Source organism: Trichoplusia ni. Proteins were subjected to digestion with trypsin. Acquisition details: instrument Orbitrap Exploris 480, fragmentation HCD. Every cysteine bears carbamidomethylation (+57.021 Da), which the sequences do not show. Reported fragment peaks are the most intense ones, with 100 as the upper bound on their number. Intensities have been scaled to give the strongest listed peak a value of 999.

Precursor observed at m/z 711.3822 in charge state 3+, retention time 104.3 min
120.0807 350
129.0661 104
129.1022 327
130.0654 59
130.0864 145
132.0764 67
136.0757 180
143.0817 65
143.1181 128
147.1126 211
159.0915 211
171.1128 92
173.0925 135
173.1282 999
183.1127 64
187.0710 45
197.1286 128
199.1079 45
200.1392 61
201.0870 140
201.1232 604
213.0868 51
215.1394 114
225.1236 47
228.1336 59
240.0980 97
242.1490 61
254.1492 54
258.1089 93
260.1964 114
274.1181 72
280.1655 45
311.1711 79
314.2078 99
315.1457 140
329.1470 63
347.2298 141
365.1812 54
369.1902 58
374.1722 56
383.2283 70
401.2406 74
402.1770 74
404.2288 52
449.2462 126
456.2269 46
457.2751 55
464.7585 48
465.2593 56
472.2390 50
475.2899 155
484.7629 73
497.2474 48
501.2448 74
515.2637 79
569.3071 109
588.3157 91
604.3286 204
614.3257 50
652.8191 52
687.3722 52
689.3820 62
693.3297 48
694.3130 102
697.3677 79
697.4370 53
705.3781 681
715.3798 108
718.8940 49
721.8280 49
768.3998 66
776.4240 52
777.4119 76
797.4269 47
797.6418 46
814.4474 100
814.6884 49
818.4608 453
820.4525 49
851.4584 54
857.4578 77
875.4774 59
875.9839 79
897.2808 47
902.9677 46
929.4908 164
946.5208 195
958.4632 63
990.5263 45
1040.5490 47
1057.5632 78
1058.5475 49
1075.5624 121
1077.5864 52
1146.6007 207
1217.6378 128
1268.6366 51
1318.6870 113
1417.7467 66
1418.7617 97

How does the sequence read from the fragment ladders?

The precursor has m/z 711.3822 and charge 3+, which gives a neutral mass of 2131.125 Da.

y ladder (C-terminus first), start = water + proton (19.018):
y1 147.1126: +128.0948 = K
y2 260.1964: +113.0838 = L/I
y3 347.2298: +87.0334 = S
y4 475.2899: +128.0601 = Q
y5 604.3286: +129.0387 = E
y6 705.3781: +101.0495 = T
y7 818.4608: +113.0827 = L/I
y8 946.5208: +128.0600 = Q
y9 1075.5624: +129.0416 = E
y10 1146.6007: +71.0383 = A
y11 1217.6378: +71.0371 = A
y12 1318.6870: +101.0492 = T
y13 1417.7467: +99.0597 = V
Remaining mass between the last y ion and MH+: 714.39 = an unassigned stretch

b-ion series, N-terminus onward, starting at 1.007 (a proton):
b2 201.1232: +200.1159 = a gap that may be L/I + S, or T + V (this step gives no order)
b3 314.2078: +113.0846 = L/I
b4 401.2406: +87.0328 = S
b6 715.3798: +314.1392 = a gap that may be Q + W (this step gives no order)
b7 814.4474: +99.0676 = V
b(n) 1057.5632: +243.1158 = a gap that may be D + K, or G + W, or R + S (this step gives no order)

That gives [200.1159]LS[314.1392]VTAAEQLTEQSLK; these steps do not settle the rest. L = Leu or Ile.

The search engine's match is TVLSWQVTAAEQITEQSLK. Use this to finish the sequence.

200.1159 Da is TV, whose residues add up to 200.116.
314.1392 Da is WQ, whose residues add up to 314.138.
Calculated mass 2131.116 Da; observed 2131.125 Da.

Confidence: almost certain
Ion assignments: 173.13 -> a2, 705.38 -> y6, 201.12 -> b2, 818.46 -> y7, 129.10 -> y1-H2O, 147.11 -> y1, 159.09 -> immonium W, 1146.60 -> y10, 604.33 -> y5, 946.52 -> y8, 929.49 -> y8-NH3, 475.29 -> y4, 130.09 -> y1-NH3, 347.23 -> y3, 201.09 -> int AE, 315.15 -> int WQ, 173.09 -> int TA, 197.13 -> int IT-H2O, 1217.64 -> y11, 1075.56 -> y9, 215.14 -> int IT, 260.20 -> y2, 1318.69 -> y12, 569.31 -> b5-H2O, 715.38 -> b6, 814.45 -> b7, 314.21 -> b3, 240.10 -> int EQ-H2O, 1418.76 -> y13 13C, 258.11 -> int EQ, 515.26 -> int LSWQ, 697.37 -> b6-H2O, 1057.56 -> b10, 501.24 -> int SWQV, 401.24 -> b4, 402.18 -> int SWQ, 274.12 -> int SW, 383.23 -> b4-H2O, 1417.75 -> y13, 143.08 -> int AA, 183.11 -> b2-H2O, 329.15 -> int AEQ, 242.15 -> int QI, 200.14 -> int QV-CO, 228.13 -> int QV, 465.26 -> y8-H2O(2+) 13C, 457.28 -> y4-H2O, 687.37 -> y6-H2O, 472.24 -> int EQIT, 1058.55 -> y9-NH3, 464.76 -> y8-H2O(2+), 1040.55 -> b10-NH3, 797.43 -> b7-NH3